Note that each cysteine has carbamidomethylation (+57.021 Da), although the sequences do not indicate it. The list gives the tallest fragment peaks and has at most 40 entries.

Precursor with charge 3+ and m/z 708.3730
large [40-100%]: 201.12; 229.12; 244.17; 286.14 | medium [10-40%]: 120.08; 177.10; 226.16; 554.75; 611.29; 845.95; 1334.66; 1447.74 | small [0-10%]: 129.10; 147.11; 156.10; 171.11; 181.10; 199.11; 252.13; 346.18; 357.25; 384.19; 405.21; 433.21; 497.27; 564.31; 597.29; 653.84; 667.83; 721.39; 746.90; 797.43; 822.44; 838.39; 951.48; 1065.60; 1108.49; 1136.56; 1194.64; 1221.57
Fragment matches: 147.11 [y1+ +K], 244.17 [y2+ +P], 357.25 [y3+ +I], 1194.64 [y10+], 746.90 [y13++ +ANI], 797.43 [y14++ +T], 845.95 [y15++ +P], 229.12 [b2+ +DI], 286.14 [b3+ +G], 433.21 [b4+ +F], 129.10 [y1-H2O+], 226.16 [y2-H2O+], 201.12 [a2+], 405.21 [a4+], 171.11 [IG internal], 181.10 [PT-H2O internal], 199.11 [PT internal], 346.18 [FPT internal], 384.19 [PTAN internal], 497.27 [PTANI internal], 120.08 [imm F]
ID: DIGFPTANIETHEDLLIPK (confident, 99%)
Modifications: none
Formula: C96H151N23O31
Bonds covered: 9 of 18
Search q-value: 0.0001
From protein: Riboflavin biosynthesis protein (GQ588_05930, A0A857DHP4)
Species: Dehalobacter restrictus
Order not fixed by the main ion series: D1-I2, A7-I9, E10-L16

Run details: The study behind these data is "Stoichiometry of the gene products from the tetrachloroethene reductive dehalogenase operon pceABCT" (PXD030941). Sample source (organism): Dehalobacter restrictus. Digestion of the proteins employed trypsin. Instrument used: Orbitrap Exploris 480. Fragmentation used: HCD.